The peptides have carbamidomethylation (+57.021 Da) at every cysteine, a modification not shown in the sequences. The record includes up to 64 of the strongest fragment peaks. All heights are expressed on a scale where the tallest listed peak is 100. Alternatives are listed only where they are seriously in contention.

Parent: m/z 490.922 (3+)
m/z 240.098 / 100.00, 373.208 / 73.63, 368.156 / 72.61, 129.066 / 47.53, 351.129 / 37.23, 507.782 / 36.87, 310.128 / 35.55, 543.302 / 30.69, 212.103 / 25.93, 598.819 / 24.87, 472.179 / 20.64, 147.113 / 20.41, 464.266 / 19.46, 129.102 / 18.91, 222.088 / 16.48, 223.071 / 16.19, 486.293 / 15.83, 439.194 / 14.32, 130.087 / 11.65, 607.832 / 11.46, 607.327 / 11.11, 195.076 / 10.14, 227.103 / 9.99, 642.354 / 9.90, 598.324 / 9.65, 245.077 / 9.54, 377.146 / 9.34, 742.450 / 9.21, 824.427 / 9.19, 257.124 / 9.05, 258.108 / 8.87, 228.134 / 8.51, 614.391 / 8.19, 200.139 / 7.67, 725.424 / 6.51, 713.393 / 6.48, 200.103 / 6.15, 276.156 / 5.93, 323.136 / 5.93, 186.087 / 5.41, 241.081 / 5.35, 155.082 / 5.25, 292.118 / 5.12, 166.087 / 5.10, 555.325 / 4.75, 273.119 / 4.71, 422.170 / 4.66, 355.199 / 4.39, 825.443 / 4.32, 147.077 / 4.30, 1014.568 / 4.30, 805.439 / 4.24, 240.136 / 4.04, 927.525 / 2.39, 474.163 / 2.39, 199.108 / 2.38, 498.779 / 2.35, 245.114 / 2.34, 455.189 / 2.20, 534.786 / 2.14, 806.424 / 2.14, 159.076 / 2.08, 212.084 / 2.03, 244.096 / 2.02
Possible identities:
* EQQASGQQKLPEK - firm, 99%
Chemical formula: C61H103N19O23 | Calculated monoisotopic mass: 1469.7474 Da | Matched intensity: 63% | Protein: DNA-binding protein SMUBP-2 (IGHMBP2, P38935) | Position in protein: 852-864 | Precursor neutral mass: 1469.744 Da | Residues the ladder does not order: E1-Q2, G6-Q7
Fragment ions: y1-H2O (129.102); y1-NH3 (130.087); y1 (147.113); int(AS) (159.076); int(GQ) (186.087); int(PE-CO) (199.108); int(QA) (200.103); int(PE) (227.103); b2-H2O (240.098); b2-NH3 (241.081); int(QQ) (257.124); b2 (258.108); int(SGQ) (273.119); y2 (276.156); y3-H2O (355.199); b3-H2O (368.156); y3 (373.208); b4-H2O (439.194); y8^2+ (464.266); y4 (486.293); y9-H2O^2+ (498.779); y9^2+ (507.782); y10-NH3^2+ (534.786); y10^2+ (543.302); y11-H2O^2+ (598.324); y11-NH3^2+ (598.819); y11^2+ (607.327); y11^2+ M+1 (607.832); y5 (614.391); y6-NH3 (725.424); y6 (742.450); y8 (927.525)

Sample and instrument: Sample species: Homo sapiens. enzyme=trypsin. Ion dissociation was performed by HCD.